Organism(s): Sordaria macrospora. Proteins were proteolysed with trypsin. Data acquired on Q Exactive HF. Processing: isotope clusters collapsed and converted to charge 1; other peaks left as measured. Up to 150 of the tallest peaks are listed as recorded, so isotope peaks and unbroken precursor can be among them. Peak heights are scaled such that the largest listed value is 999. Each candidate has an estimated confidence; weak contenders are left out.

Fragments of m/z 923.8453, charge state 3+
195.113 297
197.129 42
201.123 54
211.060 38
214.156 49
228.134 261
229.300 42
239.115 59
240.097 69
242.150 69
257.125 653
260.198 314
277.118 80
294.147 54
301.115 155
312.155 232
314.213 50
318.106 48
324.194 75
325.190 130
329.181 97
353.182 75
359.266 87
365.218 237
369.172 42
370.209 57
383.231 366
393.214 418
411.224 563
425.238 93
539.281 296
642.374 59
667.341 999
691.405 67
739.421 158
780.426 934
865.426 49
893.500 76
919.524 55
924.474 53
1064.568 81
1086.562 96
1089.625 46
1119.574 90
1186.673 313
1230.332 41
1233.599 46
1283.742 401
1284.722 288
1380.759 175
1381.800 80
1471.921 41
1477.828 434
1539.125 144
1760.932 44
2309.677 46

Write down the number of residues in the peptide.
It contains 26 residues.

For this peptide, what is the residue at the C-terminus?
Lysine, written K.

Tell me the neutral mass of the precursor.
Using (m/z − 1.00728) × 3, the mass is 2768.514 Da.

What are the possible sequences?
[Gln->pyro-Glu]-QVTVQQILNGEVPPPPAVNGLFEVLK - confident

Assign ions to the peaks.
195.113: internal PP; 197.129: internal VP; 201.123: internal VT; 214.156: internal QI-CO; 228.134: internal VQ; 242.150: internal QI; 257.125: internal QQ; 260.198: y(2); 277.118: internal FE; 294.147: b(3)-H2O; 301.115: internal NGE; 312.155: b(3); 329.181: internal TVQ; 359.266: y(3); 365.218: internal PPAV; 370.209: internal QQI; 383.231: a(4); 393.214: b(4)-H2O; 411.224: b(4); 539.281: b(5); 642.374: y(12)^2; 667.341: b(6); 739.421: y(14)^2; 780.426: b(7); 893.500: b(8); 919.524: y(8); 1064.568: b(10); 1089.625: y(10); 1186.673: y(11); 1283.742: y(12); 1477.828: y(14)